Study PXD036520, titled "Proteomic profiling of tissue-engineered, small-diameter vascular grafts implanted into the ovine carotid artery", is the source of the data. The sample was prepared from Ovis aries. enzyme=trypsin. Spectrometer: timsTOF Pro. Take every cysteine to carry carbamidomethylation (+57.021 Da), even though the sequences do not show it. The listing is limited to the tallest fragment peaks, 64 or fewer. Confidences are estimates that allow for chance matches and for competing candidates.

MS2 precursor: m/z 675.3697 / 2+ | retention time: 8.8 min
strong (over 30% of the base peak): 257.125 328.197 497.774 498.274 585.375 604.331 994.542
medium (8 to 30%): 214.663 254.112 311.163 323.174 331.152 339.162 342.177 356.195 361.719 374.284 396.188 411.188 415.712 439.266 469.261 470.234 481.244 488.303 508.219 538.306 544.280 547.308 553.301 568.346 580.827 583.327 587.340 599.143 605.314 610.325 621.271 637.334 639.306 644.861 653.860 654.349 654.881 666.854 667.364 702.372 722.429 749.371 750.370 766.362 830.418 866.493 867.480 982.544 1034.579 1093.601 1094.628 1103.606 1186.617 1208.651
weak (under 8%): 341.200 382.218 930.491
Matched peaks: 257.13 (b2) | 328.20 (a3) | 339.16 (b3-NH3) | 342.18 (internal NVGA) | 356.20 (b3) | 361.72 (y6(2+)) | 396.19 (b4-NH3) | 439.27 (internal PNKV) | 469.26 (y9(2+)) | 497.77 (y10(2+)) | 498.27 (y10(2+) 13C) | 538.31 (y11-H2O(2+)) | 547.31 (y11(2+)) | 568.35 (y5-NH3) | 585.38 (y5) | 604.33 (y12(2+)) | 666.85 (precursor-NH3(2+)) | 722.43 (y6) | 866.49 (y8) | 994.54 (y10) | 1093.60 (y11) | 1186.62 (b12-NH3)
Likeliest peptide: (+43.01)-VNVGAGSHPNKVK
Confidence: good, 85%
Mass error: +2.7 ppm; Backbone bonds with an ion: 7 of 12; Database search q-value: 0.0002; Neutral mass: 1348.725 Da